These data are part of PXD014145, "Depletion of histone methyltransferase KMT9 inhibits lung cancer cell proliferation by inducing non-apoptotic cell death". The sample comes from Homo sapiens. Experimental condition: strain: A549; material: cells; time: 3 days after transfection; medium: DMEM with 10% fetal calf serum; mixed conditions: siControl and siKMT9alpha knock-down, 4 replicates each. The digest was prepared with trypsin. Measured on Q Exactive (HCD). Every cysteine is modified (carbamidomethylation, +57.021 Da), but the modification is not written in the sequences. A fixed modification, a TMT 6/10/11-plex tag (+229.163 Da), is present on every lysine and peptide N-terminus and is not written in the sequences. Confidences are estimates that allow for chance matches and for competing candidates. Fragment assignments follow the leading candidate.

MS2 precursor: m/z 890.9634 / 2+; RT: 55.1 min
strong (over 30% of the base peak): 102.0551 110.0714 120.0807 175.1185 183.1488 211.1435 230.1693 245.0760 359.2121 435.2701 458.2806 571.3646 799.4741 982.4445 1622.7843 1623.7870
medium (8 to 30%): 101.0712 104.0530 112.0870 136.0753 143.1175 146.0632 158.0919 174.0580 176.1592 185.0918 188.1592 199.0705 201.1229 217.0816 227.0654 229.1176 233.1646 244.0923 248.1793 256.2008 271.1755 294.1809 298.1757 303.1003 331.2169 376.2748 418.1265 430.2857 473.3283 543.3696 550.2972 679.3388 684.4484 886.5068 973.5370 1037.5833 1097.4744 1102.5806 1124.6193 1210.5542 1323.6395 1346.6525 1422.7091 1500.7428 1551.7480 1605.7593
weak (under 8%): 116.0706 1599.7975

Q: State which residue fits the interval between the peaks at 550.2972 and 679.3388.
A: The spacing comes out at 129.0416. That corresponds to glutamate (E), residue mass 129.0426.

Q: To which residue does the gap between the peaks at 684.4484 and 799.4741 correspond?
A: The peaks are 115.0257 apart, matching aspartate (D) with residue mass 115.0269.

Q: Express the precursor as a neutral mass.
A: Applying (m/z − 1.00728) × 2 yields 1779.912 Da.

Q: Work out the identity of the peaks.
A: y1 +R 175.1185; y3 +FI 435.2701; y4 +D 550.2972; y5 +E 679.3388; y8 +SSE 982.4445; y9 +D 1097.4744; y10 +L 1210.5542; y11 +I 1323.6395; y12 +V 1422.7091; b1 +E 359.2121; b2 +V 458.2806; b3 +I 571.3646; b4 +L 684.4484; b5 +D 799.4741; b6 +S 886.5068; b7 +S 973.5370; b8 +E 1102.5806; b10 +ED 1346.6525; y1-NH3 158.0919; y2-NH3 271.1755; a1 331.2169; a2 430.2857; a3 543.3696; internal-SE-H2O 199.0705; internal-LD-CO 201.1229; internal-SE 217.0816; internal-ED-H2O 227.0654; internal-LD 229.1176; internal-ED 245.0760; Imm-E 102.0551; Imm-R-NH3 112.0870; Imm-F 120.0807; intact tag 230.1693

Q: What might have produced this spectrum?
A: EVILDSSEEDFIR (confident, 99%)

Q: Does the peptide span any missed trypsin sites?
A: None were missed.